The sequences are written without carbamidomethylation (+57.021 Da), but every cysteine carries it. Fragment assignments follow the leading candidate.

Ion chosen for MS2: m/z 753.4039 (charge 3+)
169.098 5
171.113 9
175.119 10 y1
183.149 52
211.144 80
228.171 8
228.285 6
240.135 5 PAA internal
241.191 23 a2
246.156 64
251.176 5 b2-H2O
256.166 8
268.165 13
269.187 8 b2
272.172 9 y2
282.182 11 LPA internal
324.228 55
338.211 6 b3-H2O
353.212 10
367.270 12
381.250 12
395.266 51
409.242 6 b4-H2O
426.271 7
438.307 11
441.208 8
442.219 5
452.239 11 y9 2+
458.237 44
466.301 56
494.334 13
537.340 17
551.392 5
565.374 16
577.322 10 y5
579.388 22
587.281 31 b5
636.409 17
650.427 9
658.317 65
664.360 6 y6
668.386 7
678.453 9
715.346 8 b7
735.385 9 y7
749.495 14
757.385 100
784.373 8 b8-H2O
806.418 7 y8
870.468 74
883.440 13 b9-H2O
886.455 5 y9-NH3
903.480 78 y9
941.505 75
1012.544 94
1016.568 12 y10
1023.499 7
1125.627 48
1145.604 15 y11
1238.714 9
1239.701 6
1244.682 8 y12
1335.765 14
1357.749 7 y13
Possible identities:
* (ac)-LLSACGASVLVELPAASPAHPR | 85%
Mods: acetylation on the N-terminus
Theoretical neutral mass: 2257.1889 Da
Intensity explained: 21%
Backbone bonds with an ion: 14 of 21
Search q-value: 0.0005
Species: Bombyx mori
Order taken from the database: L1-L2, S3-C5, G6-A7, S8-V9, P18-H20

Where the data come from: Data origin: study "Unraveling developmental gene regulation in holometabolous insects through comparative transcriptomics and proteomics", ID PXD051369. The sample is from Bombyx mori. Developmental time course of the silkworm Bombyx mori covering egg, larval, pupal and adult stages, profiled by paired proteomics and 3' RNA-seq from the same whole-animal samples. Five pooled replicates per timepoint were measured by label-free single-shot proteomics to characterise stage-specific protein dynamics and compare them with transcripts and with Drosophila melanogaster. Sample details: material: whole animal; time: egg, freshly laid (white); stage: egg. Proteins were proteolysed with trypsin. Instrument: Orbitrap Exploris 480, HCD.